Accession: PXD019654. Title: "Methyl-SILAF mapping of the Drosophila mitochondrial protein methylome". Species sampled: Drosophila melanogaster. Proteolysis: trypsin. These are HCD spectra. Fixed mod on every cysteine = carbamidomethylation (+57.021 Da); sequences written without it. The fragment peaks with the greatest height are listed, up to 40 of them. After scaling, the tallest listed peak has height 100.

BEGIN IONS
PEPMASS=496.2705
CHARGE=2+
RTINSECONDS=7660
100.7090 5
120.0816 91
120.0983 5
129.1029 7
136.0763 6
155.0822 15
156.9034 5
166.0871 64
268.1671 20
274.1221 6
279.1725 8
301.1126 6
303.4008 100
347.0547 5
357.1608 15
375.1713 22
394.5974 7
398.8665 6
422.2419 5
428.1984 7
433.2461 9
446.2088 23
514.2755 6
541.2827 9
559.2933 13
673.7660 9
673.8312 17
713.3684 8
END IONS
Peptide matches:
  ICTIAPGLF [98%]
PTMs: only the fixed ones
Elemental formula: C46H74N10O12S
Intensity explained: 61%
Protein: 3-hydroxyacyl-CoA dehydrogenase type-2 (scu, O18404)
Location: 187-195
Observed mass: 990.526 Da
Order not fixed by the main ion series: I1-C2, I4-A5, P6-G7
Ions assigned: {"y1+": 166.0871, "y2+": 279.1725, "y4+": 433.2461, "b2+": 274.1221, "b3+": 375.1713, "b5+": 559.2933, "b7+": 713.3684, "b3-H2O+": 357.1608, "b5-H2O+": 541.2827, "internal PG": 155.0822, "internal PGL": 268.1671, "internal CTIA": 446.2088, "imm(F)": 120.0816}